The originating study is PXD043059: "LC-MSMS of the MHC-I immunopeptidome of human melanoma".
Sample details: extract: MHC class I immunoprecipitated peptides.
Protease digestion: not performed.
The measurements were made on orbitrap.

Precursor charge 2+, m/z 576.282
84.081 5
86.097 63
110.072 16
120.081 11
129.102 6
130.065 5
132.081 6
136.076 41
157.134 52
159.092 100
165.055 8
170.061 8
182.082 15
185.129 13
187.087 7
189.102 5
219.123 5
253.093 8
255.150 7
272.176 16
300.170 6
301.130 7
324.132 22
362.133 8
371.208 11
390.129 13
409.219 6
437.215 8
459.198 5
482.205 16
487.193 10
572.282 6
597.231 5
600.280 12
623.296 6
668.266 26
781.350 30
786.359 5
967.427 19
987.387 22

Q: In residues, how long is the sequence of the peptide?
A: 9 residues long.

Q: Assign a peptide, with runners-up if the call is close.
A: ALWLADHYY
Confidence: 0.99
Also possible: none in contention

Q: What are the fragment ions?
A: 182.08 -> y1 +Y | 482.21 -> y3 +HY | 597.23 -> y4 +D | 668.27 -> y5 +A | 781.35 -> y6 +L | 967.43 -> y7 +W | 185.13 -> b2 +AL | 371.21 -> b3 +W | 157.13 -> a2 | 253.09 -> int(DH) | 272.18 -> int(LW-CO) | 300.17 -> int(LW) | 301.13 -> int(HY) | 324.13 -> int(ADH) | 437.22 -> int(LADH) | 487.19 -> int(ADHY) | 86.10 -> immonium L/I | 110.07 -> immonium H | 136.08 -> immonium Y | 159.09 -> immonium W

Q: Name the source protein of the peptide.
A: Polyamine-transporting ATPase 13A2 (ATP13A2, Q9NQ11), residues 249 to 257.

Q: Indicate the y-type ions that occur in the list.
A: y1, y3, y4, y5, y6 and y7.

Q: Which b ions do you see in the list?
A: b2 and b3.